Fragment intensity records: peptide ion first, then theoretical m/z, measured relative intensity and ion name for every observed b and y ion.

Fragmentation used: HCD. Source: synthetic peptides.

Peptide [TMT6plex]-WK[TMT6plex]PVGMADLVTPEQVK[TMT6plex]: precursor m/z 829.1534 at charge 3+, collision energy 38
376.276	22 y1
387.257	6 b2^2
415.253	6 y5^2
416.250	3 b1
465.777	2 y6^2
475.344	13 y2
485.318	3 b4^2
513.829	7 b5^2
579.349	7 b6^2
603.403	10 y3
614.867	7 b7^2
672.381	100 b8^2
728.923	28 b9^2
732.445	8 y4
773.507	6 b2
778.457	9 b10^2
828.981	7 b11^2
829.498	42 y5
930.546	9 y6
969.629	2 b4
1026.650	2 b5
1029.614	3 y7
1142.698	1 y8
1343.755	6 b8
1456.839	2 b9

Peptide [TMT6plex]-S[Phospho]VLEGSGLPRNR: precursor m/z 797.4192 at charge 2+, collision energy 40
175.119	100 y1
289.162	36 y2
397.169	31 b1
428.741	19 y8^2
542.316	30 y4
549.804	14 y10^2
609.321	16 b3
712.421	11 y6
799.453	8 y7
856.475	47 y8
985.517	11 y9
1098.601	13 y10

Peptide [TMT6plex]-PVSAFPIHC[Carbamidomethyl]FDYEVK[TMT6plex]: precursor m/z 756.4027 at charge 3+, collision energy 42
327.223	2 b1
376.276	58 y1
426.291	21 b2
475.344	36 y2
513.323	39 b3
539.816	5 b8^2
584.361	90 b4
604.387	16 y3
619.831	1 b9^2
663.821	2 y8^2
731.429	100 b5
750.879	2 b11^2
767.450	20 y4
828.482	12 b6
882.477	8 y5
941.566	20 b7
1029.545	8 y6
1189.576	6 y7
1326.635	1 y8

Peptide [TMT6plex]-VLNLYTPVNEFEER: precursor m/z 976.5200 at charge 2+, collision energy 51
175.119	53 y1
304.162	27 y2
329.239	100 b1
433.204	2 y3
442.323	48 b2
556.366	80 b3
580.273	6 y4
669.450	22 b4
709.315	1 y5
832.513	6 b5
933.561	2 b6
1019.479	2 y8

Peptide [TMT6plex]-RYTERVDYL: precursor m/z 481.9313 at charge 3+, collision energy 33
132.102	78 y1
193.639	33 b1^2
295.165	22 y2
390.216	100 b4^2
468.267	22 b5^2
517.801	11 b6^2
575.314	56 b7^2
656.846	11 b8^2
665.362	11 y5

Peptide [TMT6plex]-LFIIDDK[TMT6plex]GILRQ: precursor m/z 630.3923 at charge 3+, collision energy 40
147.076	14 y1
303.178	10 y2
343.254	74 b1
416.262	7 y3
472.316	100 y6^2
490.323	75 b2
529.346	8 y4
529.830	73 y7^2
586.367	14 y5
603.407	63 b3
643.885	14 y9^2
652.405	14 b7^2
680.916	61 b8^2
700.427	13 y10^2
716.491	15 b4
737.458	26 b9^2
773.961	34 y11^2
794.000	22 b10^2
831.518	43 b5
943.625	7 y6
946.545	35 b6
1058.652	5 y7
1173.679	6 y8
1286.763	9 y9
1399.847	3 y10

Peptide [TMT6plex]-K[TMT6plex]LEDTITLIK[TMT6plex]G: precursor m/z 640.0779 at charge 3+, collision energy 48
294.218	10 b1^2
350.760	6 b2^2
415.281	16 b3^2
433.297	43 y2
437.302	7 y6^2
472.794	100 b4^2
523.318	33 b5^2
546.381	20 y3
579.860	12 b6^2
587.428	11 b1
630.384	6 b7^2
659.465	8 y4
700.512	2 b2
760.513	8 y5
829.555	2 b3
873.597	1 y6
944.582	15 b4
1045.629	4 b5
1158.714	2 b6
1259.761	1 b7

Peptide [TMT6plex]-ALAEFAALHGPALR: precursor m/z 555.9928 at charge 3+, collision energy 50
175.119	29 y1
288.203	3 y2
301.207	39 b1
325.690	5 y6^2
359.240	2 y3
414.291	45 b2
456.293	14 y4
485.328	50 b3
513.314	41 y5
614.371	100 b4
650.373	14 y6
761.440	31 b5
763.457	4 y7
832.477	15 b6
834.494	3 y8
903.514	4 b7
905.532	2 y9

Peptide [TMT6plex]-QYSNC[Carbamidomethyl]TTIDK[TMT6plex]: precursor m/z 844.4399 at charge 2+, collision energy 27
358.229	38 b1
376.276	100 y1
491.303	17 y2
521.292	15 b2
604.387	6 y3
608.324	8 b3
705.434	7 y4
722.367	9 b4
806.482	8 y5
882.398	6 b5
966.513	6 y6
983.445	5 b6
1080.556	5 y7
1084.493	4 b7
1167.588	8 y8
1197.577	4 b8
1312.604	27 b9
1330.651	14 y9

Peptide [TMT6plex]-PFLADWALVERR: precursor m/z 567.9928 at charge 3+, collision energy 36
166.114	35 y2^2
175.119	29 y1
280.169	2 y4^2
331.220	8 y2
336.711	5 y5^2
372.230	5 y6^2
460.263	4 y3
465.269	55 y7^2
474.291	15 b2
522.783	2 y8^2
558.301	2 y9^2
559.331	6 y4
587.375	16 b3
614.844	2 y10^2
658.413	10 b4
672.415	8 y5
688.378	2 y11^2
743.452	5 y6
764.430	7 b11^2
773.440	100 b5
929.532	5 y7
959.519	8 b6
1030.556	10 b7
1044.558	1 y8
1115.596	2 y9
1143.640	3 b8
1242.708	2 b9
1371.751	3 b10

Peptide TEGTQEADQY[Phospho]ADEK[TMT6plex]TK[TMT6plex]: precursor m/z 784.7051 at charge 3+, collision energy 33
231.098	47 b2
288.119	19 b3
376.276	17 y1
389.167	14 b4
417.794	17 y3^2
477.323	12 y2
482.316	50 y4^2
517.225	9 b5
539.829	25 y5^2
575.348	48 y6^2
646.268	5 b6
696.862	44 y7^2
717.305	3 b7
760.892	14 y8^2
818.405	85 y9^2
853.924	100 y10^2
918.445	39 y11^2
963.624	5 y4
1061.509	17 y14^2
1149.688	4 y6

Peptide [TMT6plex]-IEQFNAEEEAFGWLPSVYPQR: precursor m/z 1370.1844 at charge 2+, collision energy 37
175.119	26 y1
303.178	4 y2
343.254	78 b1
400.230	53 y3
472.297	100 b2
563.294	34 y4
600.355	74 b3
662.362	8 y5
747.424	35 b4
749.394	7 y6
846.447	87 y7
861.467	40 b5
932.504	22 b6
959.531	19 y8
1061.547	18 b7
1145.610	7 y9
1190.589	12 b8
1202.632	12 y10
1319.632	9 b9
1349.700	8 y11
1390.669	7 b10
1420.737	6 y12

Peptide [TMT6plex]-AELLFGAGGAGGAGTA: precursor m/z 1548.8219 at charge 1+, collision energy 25
430.250	8 b2
543.334	27 b3
656.418	71 b4
746.343	14 y11
803.486	94 b5
860.508	46 b6
893.411	22 y12
931.545	100 b7
988.567	49 b8
1045.588	39 b9
1116.625	66 b10
1173.646	33 b11
1230.668	35 b12
1301.705	72 b13
1358.727	21 b14
1459.774	41 b15

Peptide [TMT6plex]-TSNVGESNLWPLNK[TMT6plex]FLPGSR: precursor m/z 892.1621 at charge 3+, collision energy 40
175.119	29 y1
331.218	20 b1
416.225	52 y4
418.250	13 b2
529.309	16 y5
532.293	55 b3
574.343	9 y8^2
631.361	51 b4
676.378	20 y6
679.411	58 y10^2
688.383	37 b5
772.451	16 y11^2
817.425	48 b6
904.457	30 b7
1018.500	100 b8
1131.584	35 b9
1147.678	16 y8
1260.763	19 y9
1317.664	12 b10
1357.815	99 y10
1543.895	9 y11